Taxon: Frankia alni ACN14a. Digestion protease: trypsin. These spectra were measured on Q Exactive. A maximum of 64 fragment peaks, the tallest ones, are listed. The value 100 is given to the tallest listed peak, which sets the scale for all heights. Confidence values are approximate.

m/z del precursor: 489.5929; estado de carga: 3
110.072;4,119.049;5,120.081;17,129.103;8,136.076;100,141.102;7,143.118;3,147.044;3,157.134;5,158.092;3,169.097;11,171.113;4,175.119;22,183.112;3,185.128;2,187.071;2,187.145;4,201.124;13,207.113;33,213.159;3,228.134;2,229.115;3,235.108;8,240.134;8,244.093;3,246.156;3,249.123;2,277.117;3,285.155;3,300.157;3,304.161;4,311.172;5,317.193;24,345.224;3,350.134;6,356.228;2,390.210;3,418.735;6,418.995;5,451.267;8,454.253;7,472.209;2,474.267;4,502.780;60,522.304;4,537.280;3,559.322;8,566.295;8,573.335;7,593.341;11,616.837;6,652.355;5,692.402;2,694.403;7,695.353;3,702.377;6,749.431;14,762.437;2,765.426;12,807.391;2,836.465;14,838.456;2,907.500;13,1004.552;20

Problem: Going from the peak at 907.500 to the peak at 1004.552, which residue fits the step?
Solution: The distance between the peaks is 97.052, which fits the residue mass of proline (P), 97.053.

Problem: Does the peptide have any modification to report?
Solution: No, none to report.

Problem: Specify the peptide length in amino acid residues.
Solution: Its length is 13 residues.

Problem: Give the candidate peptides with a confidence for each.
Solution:
#1 YADLPAAAKDYIR, 0.99

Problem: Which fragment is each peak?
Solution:
m/z 136.076: imm Y
m/z 141.102: internal PA-CO
m/z 158.092: y1-NH3
m/z 169.097: internal PA
m/z 175.119: y1
m/z 187.071: internal AD
m/z 207.113: a2
m/z 235.108: b2
m/z 240.134: internal PAA
m/z 300.157: internal ADL
m/z 311.172: internal PAAA
m/z 350.134: b3
m/z 418.735: y7²⁺
m/z 451.267: y3
m/z 454.253: y8²⁺
m/z 502.780: y9²⁺
m/z 559.322: y10²⁺
m/z 566.295: y4
m/z 616.837: y11²⁺
m/z 652.355: y12²⁺
m/z 765.426: y6
m/z 836.465: y7
m/z 907.500: y8
m/z 1004.552: y9

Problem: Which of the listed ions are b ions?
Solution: b2 and b3.